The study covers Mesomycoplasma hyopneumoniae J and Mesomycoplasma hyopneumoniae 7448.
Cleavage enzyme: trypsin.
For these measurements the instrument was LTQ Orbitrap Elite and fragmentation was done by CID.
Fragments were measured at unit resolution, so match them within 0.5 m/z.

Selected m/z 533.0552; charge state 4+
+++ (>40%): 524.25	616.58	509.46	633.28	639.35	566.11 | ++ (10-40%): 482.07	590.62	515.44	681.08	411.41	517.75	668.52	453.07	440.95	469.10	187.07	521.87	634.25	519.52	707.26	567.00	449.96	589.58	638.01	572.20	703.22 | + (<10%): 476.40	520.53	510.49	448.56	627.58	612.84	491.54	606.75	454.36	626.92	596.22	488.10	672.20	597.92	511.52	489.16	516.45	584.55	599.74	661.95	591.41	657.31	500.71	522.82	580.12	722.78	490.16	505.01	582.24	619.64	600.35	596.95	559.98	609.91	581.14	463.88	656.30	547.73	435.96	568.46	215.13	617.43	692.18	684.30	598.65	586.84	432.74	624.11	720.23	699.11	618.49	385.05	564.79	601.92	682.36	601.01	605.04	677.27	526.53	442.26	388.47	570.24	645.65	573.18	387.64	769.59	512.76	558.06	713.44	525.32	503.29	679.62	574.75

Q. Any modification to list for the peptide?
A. No modification to report.

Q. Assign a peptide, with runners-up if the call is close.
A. TIKPLDTETIIESVKKTGR
Posterior probability: 90%

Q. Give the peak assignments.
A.
- 187.07: a2
- 449.96: b8²⁺
- 509.46: y9²⁺
- 566.11: y10²⁺
- 616.58: y11²⁺
- 633.28: b17³⁺ or y17-H2O³⁺
- 639.35: y17³⁺
- 668.52: b6
- 681.08: y12²⁺
- 769.59: b7

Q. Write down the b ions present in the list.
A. b6, b7 and b8.